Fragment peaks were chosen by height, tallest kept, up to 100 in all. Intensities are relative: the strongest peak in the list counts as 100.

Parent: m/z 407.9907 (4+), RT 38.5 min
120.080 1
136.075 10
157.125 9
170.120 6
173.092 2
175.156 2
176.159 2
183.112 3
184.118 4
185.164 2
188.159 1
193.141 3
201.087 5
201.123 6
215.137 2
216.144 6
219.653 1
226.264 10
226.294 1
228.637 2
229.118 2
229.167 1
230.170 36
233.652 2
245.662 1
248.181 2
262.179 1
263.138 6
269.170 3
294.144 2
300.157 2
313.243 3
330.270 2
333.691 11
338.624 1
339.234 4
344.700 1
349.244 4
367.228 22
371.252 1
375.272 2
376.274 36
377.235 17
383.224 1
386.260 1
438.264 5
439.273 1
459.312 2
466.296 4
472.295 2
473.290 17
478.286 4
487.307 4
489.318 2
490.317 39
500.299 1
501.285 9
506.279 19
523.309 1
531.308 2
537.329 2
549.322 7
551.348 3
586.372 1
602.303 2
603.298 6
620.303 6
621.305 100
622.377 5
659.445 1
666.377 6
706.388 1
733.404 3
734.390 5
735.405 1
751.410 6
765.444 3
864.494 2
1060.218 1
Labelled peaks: {"y1": 376.274, "y2": 459.312, "y3": 622.377, "y4": 751.410, "y5": 864.494, "b1": 367.228, "b1(2+)": 184.118, "b2": 466.296, "b2(2+)": 233.652, "b3": 537.329, "b3(2+)": 269.170, "b4": 666.377, "b4(2+)": 333.691, "b5": 765.444, "b5(2+)": 383.224, "y4-18": 733.404, "y4-17": 734.390, "a1": 339.234, "VAE internal": 300.157, "Imm-Y": 136.075, "tag ion": 230.170}
Candidates, best first:
* (+229.16)-HVAEVLEYT(-18.01)K(+229.16) (85%)
Modifications: a TMT 6/10/11-plex tag on the N-terminus, dehydration on T9 and a TMT 6/10/11-plex tag on K10; Calculated mass: 1627.9339 Da; Cleavages seen: 9 of 9; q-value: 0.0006; Source protein: Eukaryotic translation initiation factor 2 subunit 1 (EIF2S1, P05198); Protein positions: 114-123; Protein's organism: Homo sapiens; Residues the ladder does not order: none

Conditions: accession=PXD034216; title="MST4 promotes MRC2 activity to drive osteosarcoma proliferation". Species of origin: Homo sapiens. Conditions of this sample: strain: SaOS-2; material: osteosarcoma cells; tmt mix: MST4 overexpression and empty vector control, three replicates each. The peptides come from proteins digested with trypsin. MS instrument: Orbitrap Fusion | fragmentation: HCD.